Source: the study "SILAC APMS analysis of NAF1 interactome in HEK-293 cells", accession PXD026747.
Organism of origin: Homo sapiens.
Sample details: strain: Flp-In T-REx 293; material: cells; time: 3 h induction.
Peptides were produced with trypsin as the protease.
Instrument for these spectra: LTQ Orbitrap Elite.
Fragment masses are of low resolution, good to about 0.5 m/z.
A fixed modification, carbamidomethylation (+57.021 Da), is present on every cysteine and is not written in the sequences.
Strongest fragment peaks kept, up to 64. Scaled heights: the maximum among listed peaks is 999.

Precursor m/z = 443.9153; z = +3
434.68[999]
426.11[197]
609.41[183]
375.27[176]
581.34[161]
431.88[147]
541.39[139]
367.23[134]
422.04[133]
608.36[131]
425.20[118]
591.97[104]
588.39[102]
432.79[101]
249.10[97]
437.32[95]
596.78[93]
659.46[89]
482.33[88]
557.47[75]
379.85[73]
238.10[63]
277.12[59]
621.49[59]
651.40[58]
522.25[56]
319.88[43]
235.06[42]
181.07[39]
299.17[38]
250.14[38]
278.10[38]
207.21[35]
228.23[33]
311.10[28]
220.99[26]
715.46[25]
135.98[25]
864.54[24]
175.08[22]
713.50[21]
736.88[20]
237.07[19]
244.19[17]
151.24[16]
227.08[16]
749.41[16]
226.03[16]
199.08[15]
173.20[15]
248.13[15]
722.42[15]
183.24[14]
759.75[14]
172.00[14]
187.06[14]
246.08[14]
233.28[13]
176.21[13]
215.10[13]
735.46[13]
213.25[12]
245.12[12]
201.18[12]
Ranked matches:
1) FTR[Label:13C(6)]PLQDVEGR[Label:13C(6)]	99%
PTMs: a heavy SILAC label on R3 and a heavy SILAC label on R11 | Elemental formula: C45[13C]12H92N18O18 | Calculated mass: 1328.7240 Da | Error: +0.1 ppm | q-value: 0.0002
Explained peaks:
181.07 y(1)
238.10 y(2)
249.10 b(2)
367.23 y(3)
375.27 b(6)(2+)
482.33 b(8)(2+)
541.39 y(9)(2+)
581.34 y(5)
591.97 y(10)(2+)
621.49 b(5)
864.54 b(7)